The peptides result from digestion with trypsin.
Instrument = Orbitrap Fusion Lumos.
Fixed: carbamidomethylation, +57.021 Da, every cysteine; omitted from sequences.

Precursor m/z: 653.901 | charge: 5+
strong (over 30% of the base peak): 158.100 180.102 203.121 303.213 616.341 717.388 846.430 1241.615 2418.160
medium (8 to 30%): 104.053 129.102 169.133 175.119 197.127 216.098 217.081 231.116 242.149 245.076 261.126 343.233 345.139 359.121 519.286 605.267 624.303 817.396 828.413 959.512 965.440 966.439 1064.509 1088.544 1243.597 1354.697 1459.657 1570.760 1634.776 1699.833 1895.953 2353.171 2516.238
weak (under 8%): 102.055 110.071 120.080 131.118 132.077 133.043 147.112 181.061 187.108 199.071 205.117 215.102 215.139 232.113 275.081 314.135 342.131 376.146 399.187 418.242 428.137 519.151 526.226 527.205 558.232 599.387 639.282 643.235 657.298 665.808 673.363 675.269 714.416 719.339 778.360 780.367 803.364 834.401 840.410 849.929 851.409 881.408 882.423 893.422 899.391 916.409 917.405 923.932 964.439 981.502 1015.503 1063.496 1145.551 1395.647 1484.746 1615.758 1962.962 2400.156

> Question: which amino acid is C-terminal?
Arginine [R].

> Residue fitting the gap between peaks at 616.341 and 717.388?
It works out to 101.047, which fits threonine (T) (residue mass 101.048).

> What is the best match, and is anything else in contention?
MVDENCVGFDHTVKPVSDM(+15.99)ELETPTDKR - confident

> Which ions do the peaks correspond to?
  102.06 E immonium
  104.05 M immonium
  110.07 H immonium
  120.08 F immonium
  133.04 C(cam) immonium
  169.13 int PV-CO
  175.12 y1
  187.11 int VS
  197.13 int PV
  199.07 int TD-H2O
  203.12 a2
  215.10 int VD
  217.08 int TD
  231.12 b2
  245.08 int DE
  275.08 int NC
  303.21 y2
  314.14 int PTD
  359.12 int DEN
  399.19 int PVSD
  418.24 y3
  519.15 int DENC
  519.29 y4
  616.34 y5
  639.28 b17+++
  675.27 int PVSDM(+15.99)E
  717.39 y6
  719.34 y12++
  817.40 y14++
  828.41 y7-H2O
  846.43 y7
  916.41 b24+++
  959.51 y8
  981.50 y17++
  1088.54 y9
  1615.76 y14-H2O
  2400.16 y21-H2O
  2418.16 y21

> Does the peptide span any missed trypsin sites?
Yes; the enzyme missed 1, after K27.

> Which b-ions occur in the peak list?
b2, b17 and b24.

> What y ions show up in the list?
y1, y2, y3, y4, y5, y6, y7, y8, y9, y12, y14, y17 and y21.